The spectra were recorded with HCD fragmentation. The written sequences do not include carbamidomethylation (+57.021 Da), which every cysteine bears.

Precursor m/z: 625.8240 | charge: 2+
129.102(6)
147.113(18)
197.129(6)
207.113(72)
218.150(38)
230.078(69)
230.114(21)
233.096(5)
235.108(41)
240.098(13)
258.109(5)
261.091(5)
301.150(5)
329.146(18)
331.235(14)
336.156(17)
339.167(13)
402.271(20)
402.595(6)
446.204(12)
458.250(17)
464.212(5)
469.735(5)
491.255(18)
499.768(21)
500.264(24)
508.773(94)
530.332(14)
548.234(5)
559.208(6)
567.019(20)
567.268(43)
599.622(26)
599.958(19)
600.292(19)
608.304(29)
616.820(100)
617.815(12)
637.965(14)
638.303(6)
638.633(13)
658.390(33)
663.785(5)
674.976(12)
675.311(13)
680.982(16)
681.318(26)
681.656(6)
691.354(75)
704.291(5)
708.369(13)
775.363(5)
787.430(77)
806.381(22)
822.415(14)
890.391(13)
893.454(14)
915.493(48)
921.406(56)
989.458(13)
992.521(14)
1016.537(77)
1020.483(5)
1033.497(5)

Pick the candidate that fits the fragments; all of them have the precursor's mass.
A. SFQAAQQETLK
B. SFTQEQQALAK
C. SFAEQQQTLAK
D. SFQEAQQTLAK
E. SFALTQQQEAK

B fits best. Count the b and y ions that match: 5 for A, 15 for B, 7 for C, 7 for D and 6 for E.

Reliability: 99%
Assigned peaks: [(129.102, "y1-H2O"), (147.113, "y1"), (207.113, "a2"), (218.150, "y2"), (230.114, "internal TQ"), (235.108, "b2"), (240.098, "internal QE-H2O"), (258.109, "internal QE"), (331.235, "y3"), (336.156, "b3"), (402.271, "y4"), (446.204, "b4-H2O"), (458.250, "y8 2+"), (464.212, "b4"), (499.768, "y9-H2O 2+"), (500.264, "y9-NH3 2+"), (508.773, "y9 2+"), (530.332, "y5"), (616.820, "precursor-H2O 2+"), (658.390, "y6"), (704.291, "b6-NH3"), (787.430, "y7"), (915.493, "y8"), (1016.537, "y9"), (1033.497, "b9")]